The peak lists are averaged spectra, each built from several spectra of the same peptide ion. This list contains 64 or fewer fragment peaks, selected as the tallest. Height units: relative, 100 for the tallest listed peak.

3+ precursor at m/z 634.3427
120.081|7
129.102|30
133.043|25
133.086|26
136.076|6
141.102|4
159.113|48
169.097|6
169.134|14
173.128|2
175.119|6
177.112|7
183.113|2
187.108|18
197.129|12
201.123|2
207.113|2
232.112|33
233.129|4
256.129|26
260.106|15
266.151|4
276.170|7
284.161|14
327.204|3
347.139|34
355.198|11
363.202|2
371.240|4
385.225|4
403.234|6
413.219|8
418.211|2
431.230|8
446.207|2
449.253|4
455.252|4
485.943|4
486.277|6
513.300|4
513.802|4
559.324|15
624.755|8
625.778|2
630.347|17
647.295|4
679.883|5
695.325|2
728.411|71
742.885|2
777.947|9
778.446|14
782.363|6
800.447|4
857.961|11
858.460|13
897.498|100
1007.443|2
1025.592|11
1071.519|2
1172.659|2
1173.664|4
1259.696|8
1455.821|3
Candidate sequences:
#1 SVC(+57.02)VPVSFKPAVC(+57.02)VPVR, probability 0.99
Molecular formula: C85H141N23O22S2
Monoisotopic mass: 1900.0063 Da
Intensity explained: 72%
Bonds covered: 10 of 16
Protein's organism: Homo sapiens
Assigned peaks:
120.081|7 immonium F
129.102|30 none
133.043|25 immonium C(cam)
133.086|26 none
136.076|6 none
141.102|4 none
159.113|48 a2
169.097|6 b2-H2O
169.134|14 internal VP-CO
173.128|2 none
175.119|6 y1
177.112|7 none
183.113|2 none
187.108|18 b2
197.129|12 internal VP
201.123|2 none
207.113|2 none
232.112|33 internal VC(+57.02)-CO
233.129|4 none
256.129|26 none
260.106|15 internal VC(+57.02)
266.151|4 internal PVS-H2O
276.170|7 internal FK
284.161|14 internal PVS
327.204|3 none
347.139|34 b3
355.198|11 none
363.202|2 internal SFK
371.240|4 y3
385.225|4 none
403.234|6 none
413.219|8 none
418.211|2 a4
431.230|8 internal PVSF
446.207|2 b4
449.253|4 y8^2
455.252|4 none
485.943|4 none
486.277|6 none
513.300|4 y9^2
513.802|4 y9^2 iso1
559.324|15 internal PVSFK
624.755|8 none
625.778|2 none
630.347|17 none
647.295|4 none
679.883|5 y12^2
695.325|2 none
728.411|71 y13^2
742.885|2 none
777.947|9 y14^2
778.446|14 y14^2 iso1
782.363|6 none
800.447|4 y7
857.961|11 y15^2
858.460|13 y15^2 iso1
897.498|100 y8
1007.443|2 none
1025.592|11 y9
1071.519|2 none
1172.659|2 none
1173.664|4 none
1259.696|8 y11
1455.821|3 y13

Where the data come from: Origin (species): Homo sapiens. Fragmentation by HCD.